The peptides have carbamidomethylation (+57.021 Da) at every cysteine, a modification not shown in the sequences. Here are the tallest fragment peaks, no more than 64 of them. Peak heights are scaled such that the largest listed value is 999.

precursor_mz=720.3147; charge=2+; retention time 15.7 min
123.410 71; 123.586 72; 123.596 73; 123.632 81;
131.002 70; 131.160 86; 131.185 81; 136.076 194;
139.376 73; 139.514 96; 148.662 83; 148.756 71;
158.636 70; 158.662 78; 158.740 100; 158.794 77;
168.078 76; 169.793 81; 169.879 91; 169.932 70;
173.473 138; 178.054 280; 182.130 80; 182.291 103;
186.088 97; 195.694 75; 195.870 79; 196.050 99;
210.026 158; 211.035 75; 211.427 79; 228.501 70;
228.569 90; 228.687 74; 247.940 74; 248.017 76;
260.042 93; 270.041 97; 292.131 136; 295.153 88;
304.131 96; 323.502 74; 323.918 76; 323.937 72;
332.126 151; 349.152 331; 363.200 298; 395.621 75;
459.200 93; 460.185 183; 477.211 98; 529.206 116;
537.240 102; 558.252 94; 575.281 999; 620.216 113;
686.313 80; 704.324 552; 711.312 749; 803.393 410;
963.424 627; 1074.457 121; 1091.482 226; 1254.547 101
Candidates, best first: {"QGYQCVEPDSTR": "very strong"}
Formula: C58H90N18O23S | Calculated mass: 1438.6147 Da | Backbone bonds with an ion: 7 of 11 | From protein: Hydrazine synthase subunit alpha (kuste2861, Q1Q0T2) | Peptide ends: one end was not made by the enzyme
Fragment assignments:
ion	m/z
immonium Y	136.076
b2-H2O+	168.078
b2+	186.088
int. YQ	292.131
b3-NH3+	332.126
b3+	349.152
y3+	363.200
b4-H2O+	459.200
b4-NH3+	460.185
b4+	477.211
y9-H2O++	537.240
y5-NH3+	558.252
y5+	575.281
b5-NH3+	620.216
y6-H2O+	686.313
y6+	704.324
precursor-H2O++	711.312
y7+	803.393
y8+	963.424
y9-NH3+	1074.457
y9+	1091.482
y10+	1254.547

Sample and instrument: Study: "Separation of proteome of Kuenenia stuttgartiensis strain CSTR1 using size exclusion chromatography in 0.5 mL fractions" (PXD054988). The specimen is from Candidatus Kuenenia stuttgartensis. Recorded for this sample: run type: fraction series; strain: CSTR1; material: cell extract; extract: size exclusion fraction F18 (0.5 mL); fraction: F18. Digestion enzyme: trypsin. Setup: Orbitrap Fusion, HCD.